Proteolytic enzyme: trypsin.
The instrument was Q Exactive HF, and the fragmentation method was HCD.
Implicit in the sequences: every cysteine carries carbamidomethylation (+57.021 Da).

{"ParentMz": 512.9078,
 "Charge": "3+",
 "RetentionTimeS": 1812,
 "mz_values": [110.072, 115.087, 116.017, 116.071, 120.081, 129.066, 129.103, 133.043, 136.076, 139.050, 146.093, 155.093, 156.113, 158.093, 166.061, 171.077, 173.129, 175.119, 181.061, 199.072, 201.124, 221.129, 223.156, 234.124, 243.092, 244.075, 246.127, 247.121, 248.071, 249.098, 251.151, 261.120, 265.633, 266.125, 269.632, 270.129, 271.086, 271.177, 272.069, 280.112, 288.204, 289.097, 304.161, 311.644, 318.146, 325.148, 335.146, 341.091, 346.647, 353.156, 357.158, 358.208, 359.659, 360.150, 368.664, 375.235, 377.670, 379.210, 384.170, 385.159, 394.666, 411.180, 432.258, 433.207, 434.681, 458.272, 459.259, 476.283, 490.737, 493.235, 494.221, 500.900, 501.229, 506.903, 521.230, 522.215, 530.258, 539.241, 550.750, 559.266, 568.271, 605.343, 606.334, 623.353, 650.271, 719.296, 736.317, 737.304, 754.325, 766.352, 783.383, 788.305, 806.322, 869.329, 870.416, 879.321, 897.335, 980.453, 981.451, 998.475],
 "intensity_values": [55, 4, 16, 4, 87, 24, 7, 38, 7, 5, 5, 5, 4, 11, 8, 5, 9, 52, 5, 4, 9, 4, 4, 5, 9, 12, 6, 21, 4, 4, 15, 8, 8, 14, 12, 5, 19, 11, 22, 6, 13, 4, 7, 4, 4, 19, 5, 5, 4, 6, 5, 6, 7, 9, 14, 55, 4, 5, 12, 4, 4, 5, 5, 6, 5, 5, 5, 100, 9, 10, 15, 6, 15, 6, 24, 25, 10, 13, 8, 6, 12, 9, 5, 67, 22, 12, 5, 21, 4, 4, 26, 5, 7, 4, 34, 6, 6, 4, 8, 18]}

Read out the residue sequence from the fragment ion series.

Converting the precursor at m/z 512.9078 (3+) to neutral mass gives 1535.702 Da.

From a start of water plus a proton (19.018), the y ions read from the C-terminal end:
y1 175.119: +156.101 = R
y2 288.204: +113.085 = L/I
y3 375.235: +87.031 = S
y4 476.283: +101.048 = T
y5 623.353: +147.070 = F
y6 783.383: +160.030 = C(+57.02)
y7 870.416: +87.033 = S
y8 998.475: +128.059 = Q
End of the y ladder to MH+: 538.23 = a stretch of undetermined residues

Reading from the N-terminal end, the b series starts at a proton (1.007):
b2 289.097: +288.090 = a gap that fits C(+57.02) + Q (order open)
b4 539.241: +250.144 = a gap that fits H + L/I (order open)
b6 754.325: +215.084 = a gap that fits N + T, or Q + S (order open)

From these steps alone: [288.090][250.144]QSCFTSLR. L stands for leucine or isoleucine, which have the same mass.

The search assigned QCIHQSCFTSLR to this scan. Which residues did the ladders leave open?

288.090 = QC(cam) (calculated 288.089)
250.144 = IH (calculated 250.143)
The peptide's calculated mass is 1535.697 Da.

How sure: 0.99
Fragment annotation:
imm. H	110.07
imm. F	120.08
imm. C(cam)	133.04
y1-NH3	158.09
int(SL-CO)	173.13
y1	175.12
int(SL)	201.12
int(IH-CO)	223.16
int(SC)	248.07
int(IH)	251.15
b4-H2O++	261.12
int(HQ)	266.13
b2-H2O	271.09
y2-NH3	271.18
b2-NH3	272.07
y2	288.20
b2	289.10
b5-H2O++	325.15
int(HQS-H2O)	335.15
int(HQS)	353.16
y3-NH3	358.21
b6-H2O++	368.66
y3	375.24
b6++	377.67
int(IHQ)	379.21
b3-H2O	384.17
b3-NH3	385.16
int(CIH)	411.18
y4-H2O	458.27
y4-NH3	459.26
y4	476.28
y8-H2O++	490.74
prec-H2O+++	506.90
b4-H2O	521.23
b4-NH3	522.22
b4	539.24
y9-H2O++	559.27
y9++	568.27
y5-H2O	605.34
y5	623.35
b5-NH3	650.27
b6-H2O	736.32
b6-NH3	737.30
b6	754.33
y6-NH3	766.35
y6	783.38
y7	870.42
b7-NH3	897.34
y8-NH3	981.45
y8	998.48